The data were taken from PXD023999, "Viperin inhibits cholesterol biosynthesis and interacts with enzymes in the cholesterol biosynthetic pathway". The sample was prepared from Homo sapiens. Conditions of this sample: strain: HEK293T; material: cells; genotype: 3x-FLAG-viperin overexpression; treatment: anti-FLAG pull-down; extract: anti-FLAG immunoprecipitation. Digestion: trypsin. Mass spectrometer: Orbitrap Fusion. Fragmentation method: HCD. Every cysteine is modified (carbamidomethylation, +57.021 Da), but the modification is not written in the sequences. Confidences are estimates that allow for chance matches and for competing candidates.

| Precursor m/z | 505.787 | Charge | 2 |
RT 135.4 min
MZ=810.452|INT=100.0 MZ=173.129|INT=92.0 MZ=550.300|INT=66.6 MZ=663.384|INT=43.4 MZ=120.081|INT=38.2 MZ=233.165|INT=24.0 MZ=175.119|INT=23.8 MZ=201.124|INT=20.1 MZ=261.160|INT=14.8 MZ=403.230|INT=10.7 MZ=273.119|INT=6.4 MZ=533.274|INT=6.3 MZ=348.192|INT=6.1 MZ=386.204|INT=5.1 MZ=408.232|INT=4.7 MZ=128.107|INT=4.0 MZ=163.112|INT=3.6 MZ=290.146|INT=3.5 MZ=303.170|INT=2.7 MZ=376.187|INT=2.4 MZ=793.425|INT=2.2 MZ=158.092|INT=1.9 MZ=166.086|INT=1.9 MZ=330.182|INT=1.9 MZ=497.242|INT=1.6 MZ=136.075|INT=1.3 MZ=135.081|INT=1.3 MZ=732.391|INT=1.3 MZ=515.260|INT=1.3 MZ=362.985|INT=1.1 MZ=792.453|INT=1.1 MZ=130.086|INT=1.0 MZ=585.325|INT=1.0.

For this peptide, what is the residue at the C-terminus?
R, that is, arginine.

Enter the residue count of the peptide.
Number of residues: 8.

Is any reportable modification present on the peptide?
No modification to report.

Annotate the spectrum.
175.119 y1 +R; 290.146 y2 +D; 403.230 y3 +L; 550.300 y4 +F; 663.384 y5 +L; 810.452 y6 +F; 201.124 b2 +SI; 348.192 b3 +F; 158.092 y1-NH3; 273.119 y2-NH3; 386.204 y3-NH3; 533.274 y4-NH3; 793.425 y6-NH3; 330.182 b3-H2O; 173.129 a2; 233.165 IF-CO internal; 261.160 IF internal; 376.187 FLD internal; 408.232 FLF internal; 120.081 F immonium

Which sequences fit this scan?
SIFLFLDR
ID confidence: 99%

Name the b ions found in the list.
b2 and b3.

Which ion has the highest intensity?
The peak at m/z 810.452 belongs to y6, i.e. the last 6 residues (FLFLDR), charge 1+.